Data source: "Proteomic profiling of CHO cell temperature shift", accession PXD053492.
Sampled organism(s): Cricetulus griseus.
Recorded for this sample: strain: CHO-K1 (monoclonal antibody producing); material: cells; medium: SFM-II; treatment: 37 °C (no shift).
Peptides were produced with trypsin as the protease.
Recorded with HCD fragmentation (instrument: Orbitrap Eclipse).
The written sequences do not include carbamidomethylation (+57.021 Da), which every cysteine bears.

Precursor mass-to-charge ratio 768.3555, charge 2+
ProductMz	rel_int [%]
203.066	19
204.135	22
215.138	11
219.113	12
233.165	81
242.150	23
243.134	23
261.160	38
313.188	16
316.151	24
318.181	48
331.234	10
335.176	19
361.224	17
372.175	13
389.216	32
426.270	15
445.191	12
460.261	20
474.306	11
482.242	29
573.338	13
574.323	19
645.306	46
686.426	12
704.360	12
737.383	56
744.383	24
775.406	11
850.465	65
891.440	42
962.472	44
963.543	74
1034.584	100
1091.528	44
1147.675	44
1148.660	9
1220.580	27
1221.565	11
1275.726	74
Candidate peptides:
1. SDLEEAFVYFMGK (99%)
Mods: none
Formula: C71H102N14O22S
Mass error: -3.2 ppm
Explained intensity: 34%
Measured neutral mass: 1534.696 Da
Residues the ladder does not order: S1-D2, G12-K13
Fragment ions:
  318.181 AFV internal
  645.306 y_5
  1091.528 y_9
  962.472 y_8
  891.440 y_7
  482.242 y_4
  1220.580 y_10
  744.383 y_6
  316.151 b_3
  204.135 y_2
  335.176 y_3
  203.066 b_2
  372.175 LEE internal
  445.191 b_4